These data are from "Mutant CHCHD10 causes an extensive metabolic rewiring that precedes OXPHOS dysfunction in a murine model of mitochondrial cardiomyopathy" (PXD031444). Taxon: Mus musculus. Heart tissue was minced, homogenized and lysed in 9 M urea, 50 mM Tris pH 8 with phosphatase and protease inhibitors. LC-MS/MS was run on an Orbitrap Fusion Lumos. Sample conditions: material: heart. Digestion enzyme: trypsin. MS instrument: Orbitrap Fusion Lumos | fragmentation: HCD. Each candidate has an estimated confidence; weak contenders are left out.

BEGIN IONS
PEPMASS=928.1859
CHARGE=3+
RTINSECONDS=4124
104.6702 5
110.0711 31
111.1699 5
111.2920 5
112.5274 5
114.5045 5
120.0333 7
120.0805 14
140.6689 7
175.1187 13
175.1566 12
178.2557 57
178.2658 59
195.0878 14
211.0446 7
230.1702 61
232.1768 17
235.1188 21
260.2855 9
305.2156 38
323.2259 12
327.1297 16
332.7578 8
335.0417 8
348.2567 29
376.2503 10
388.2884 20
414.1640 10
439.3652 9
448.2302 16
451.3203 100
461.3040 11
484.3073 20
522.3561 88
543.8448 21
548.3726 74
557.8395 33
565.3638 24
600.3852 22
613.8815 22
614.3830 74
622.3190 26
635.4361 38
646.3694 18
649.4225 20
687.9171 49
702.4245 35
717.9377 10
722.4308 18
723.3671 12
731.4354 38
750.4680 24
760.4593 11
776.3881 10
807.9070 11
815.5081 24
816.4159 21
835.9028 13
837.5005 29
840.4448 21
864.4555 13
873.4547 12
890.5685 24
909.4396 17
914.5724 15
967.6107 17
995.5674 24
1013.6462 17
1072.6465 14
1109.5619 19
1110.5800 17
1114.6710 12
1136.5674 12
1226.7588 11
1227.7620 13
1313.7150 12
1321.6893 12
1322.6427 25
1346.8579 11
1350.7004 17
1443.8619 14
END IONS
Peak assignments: y1 (451.3203) | y2 (522.3561) | y3 (635.4361) | y4 (750.4680) | y5 (837.5005) | y7 (995.5674) | y10 (1321.6893) | b3 (967.6107) | b3++ (484.3073) | b4 (1114.6710) | b4++ (557.8395) | b5 (1227.7620) | b5++ (614.3830) | b6++ (687.9171) | b7++ (731.4354) | b7-H2O++ (722.4308) | int. PND (327.1297) | int. SPND (414.1640) | imm F (120.0805) | cleaved tag (305.2156)
Suggested sequence: [TMTpro]-TK[TMTpro]EFLFSPNDSASDIAK[TMTpro]
Certainty: near certain, 99%
Modified residues: a TMTpro tag on the N-terminus, a TMTpro tag on K2 and a TMTpro tag on K17
Molecular formula: C107[13C]21H203N23[15N]6O38
Precursor mass error: -0.4 ppm
Intensity explained: 38%
Cleavages seen: 11 of 16
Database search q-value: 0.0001
From protein: Ubiquitin-like protein 3 (Ubl3, Q9Z2M6)
Species: Mus musculus
Precursor neutral mass: 2781.536 Da
Residues the ladder does not order: T1-E3, P8-D10, S11-A12